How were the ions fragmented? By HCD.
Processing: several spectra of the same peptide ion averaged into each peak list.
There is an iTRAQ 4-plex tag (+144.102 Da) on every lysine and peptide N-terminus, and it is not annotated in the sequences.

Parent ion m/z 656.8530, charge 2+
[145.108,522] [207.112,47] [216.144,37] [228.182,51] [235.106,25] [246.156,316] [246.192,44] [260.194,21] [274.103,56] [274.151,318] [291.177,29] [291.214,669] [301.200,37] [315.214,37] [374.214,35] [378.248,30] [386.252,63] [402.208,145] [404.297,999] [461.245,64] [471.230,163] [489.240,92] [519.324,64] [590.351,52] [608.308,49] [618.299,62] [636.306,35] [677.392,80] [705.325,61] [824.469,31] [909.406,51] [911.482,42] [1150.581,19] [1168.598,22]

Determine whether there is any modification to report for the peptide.
No, nothing to report.

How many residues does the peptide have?
9 residues in total.

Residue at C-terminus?
Residue: lysine (K).

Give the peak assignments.
y1: 291.214
y2: 404.297
y3: 519.324
y5: 677.392
b1: 274.151
b2: 402.208
b3: 489.240
b4: 636.306
b7: 909.406
b3-H2O: 471.230
b4-H2O: 618.299
b5-H2O: 705.325
a1: 246.156
a2: 374.214
a3: 461.245
a4: 608.308
int. SF-CO: 207.112
int. SF: 235.106
int. SAD: 274.103
whole tag: 145.108

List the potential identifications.
EQSFSADLK (secure)

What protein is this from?
RNA-binding protein CP29B, chloroplastic (CP29B, Q9ZUU4), residues 84 to 92.